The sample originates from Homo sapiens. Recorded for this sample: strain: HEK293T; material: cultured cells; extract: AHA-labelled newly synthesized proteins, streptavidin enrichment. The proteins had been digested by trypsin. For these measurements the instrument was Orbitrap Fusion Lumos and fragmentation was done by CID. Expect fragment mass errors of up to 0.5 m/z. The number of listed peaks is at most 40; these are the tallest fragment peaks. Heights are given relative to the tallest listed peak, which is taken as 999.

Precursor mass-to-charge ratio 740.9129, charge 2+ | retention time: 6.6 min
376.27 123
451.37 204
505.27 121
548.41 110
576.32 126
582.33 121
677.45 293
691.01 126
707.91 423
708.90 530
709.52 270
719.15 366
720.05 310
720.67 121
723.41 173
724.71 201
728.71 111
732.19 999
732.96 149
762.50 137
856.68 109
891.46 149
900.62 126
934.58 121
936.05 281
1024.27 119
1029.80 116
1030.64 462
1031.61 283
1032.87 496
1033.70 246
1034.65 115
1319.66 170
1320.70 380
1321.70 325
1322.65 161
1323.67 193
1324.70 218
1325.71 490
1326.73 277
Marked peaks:
m/z 732.19: prec-H2O++
m/z 1030.64: b6
m/z 719.15: y3
m/z 1031.61: b6 isotope
m/z 451.37: y1
m/z 762.50: b4
m/z 376.27: b1
m/z 582.33: y2
Best hit: (tmtpro)-AAWEHMK(tmtpro) - 0.98
Modifications: a TMTpro tag on the N-terminus and a TMTpro tag on K7
Bond coverage: 4 of 6
Protein match: Peroxisomal multifunctional enzyme type 2 (HSD17B4, P51659)
Location: 133-139
Organism: Homo sapiens
Precursor neutral mass: 1479.811 Da